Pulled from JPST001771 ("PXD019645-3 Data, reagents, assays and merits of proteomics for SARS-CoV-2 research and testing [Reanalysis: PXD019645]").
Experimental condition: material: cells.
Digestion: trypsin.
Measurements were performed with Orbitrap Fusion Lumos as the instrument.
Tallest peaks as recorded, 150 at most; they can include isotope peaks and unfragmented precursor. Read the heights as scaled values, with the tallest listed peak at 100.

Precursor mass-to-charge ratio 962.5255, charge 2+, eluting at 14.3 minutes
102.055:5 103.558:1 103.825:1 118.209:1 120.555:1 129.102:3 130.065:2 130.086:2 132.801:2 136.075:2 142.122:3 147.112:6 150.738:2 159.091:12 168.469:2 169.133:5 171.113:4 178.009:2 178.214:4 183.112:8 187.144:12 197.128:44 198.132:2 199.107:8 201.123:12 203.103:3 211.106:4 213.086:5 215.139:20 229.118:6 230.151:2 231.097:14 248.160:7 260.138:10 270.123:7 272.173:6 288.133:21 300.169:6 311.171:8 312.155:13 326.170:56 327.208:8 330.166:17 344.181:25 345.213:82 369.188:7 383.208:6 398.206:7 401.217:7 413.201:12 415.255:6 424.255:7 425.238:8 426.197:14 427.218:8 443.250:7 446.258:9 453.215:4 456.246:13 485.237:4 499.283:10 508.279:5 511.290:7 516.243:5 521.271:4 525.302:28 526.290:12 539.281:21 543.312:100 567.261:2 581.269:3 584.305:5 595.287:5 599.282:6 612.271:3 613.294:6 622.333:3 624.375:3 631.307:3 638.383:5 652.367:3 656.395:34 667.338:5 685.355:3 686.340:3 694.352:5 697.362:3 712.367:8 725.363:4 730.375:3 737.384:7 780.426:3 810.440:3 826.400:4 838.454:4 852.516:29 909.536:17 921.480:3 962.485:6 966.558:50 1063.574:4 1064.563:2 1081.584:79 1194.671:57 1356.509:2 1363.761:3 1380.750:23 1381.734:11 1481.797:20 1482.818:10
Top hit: LTEVTWIDGGPVLPTPTK - firm, 99%
PTMs: none; Share of listed intensity explained: 78%; Backbone bonds with an ion: 15 of 17
What each peak is: 102.06 immonium E | 129.10 y1-H2O | 130.09 y1-NH3 | 147.11 y1 | 159.09 immonium W | 171.11 int(PT-CO) | 183.11 int(VT-H2O) | 187.14 a2 | 197.13 b2-H2O | 198.13 b2-H2O iso1 | 199.11 int(PT) | 201.12 int(VT) | 203.10 int(TE-CO) | 211.11 int(EV-H2O) | 213.09 int(TE-H2O) | 215.14 b2 | 229.12 int(EV) | 230.15 y2-H2O | 231.10 int(TE) | 248.16 y2 | 260.14 int(TW-CO) | 270.12 int(TW-H2O) | 272.17 int(WI-CO) | 288.13 int(TW) | 300.17 int(WI) | 311.17 int(GGPV) | 312.16 int(TEV-H2O) | 326.17 b3-H2O | 330.17 int(TEV) | 344.18 b3 | 345.21 y3 | 383.21 int(TWI-H2O) | 401.22 int(TWI) | 415.26 a4 | 425.24 b4-H2O | 443.25 b4 | 446.26 y4 | 516.24 int(EVTW) | 525.30 y5-H2O | 526.29 b5-H2O | 543.31 y5 | 638.38 y6-H2O | 656.40 y6 | 712.37 b6-H2O | 730.38 b6 | 852.52 y8 | 909.54 y9 | 966.56 y10 | 1063.57 y11-H2O | 1064.56 y11-NH3 | 1081.58 y11 | 1194.67 y12 | 1380.75 y13 | 1381.73 b13 | 1481.80 y14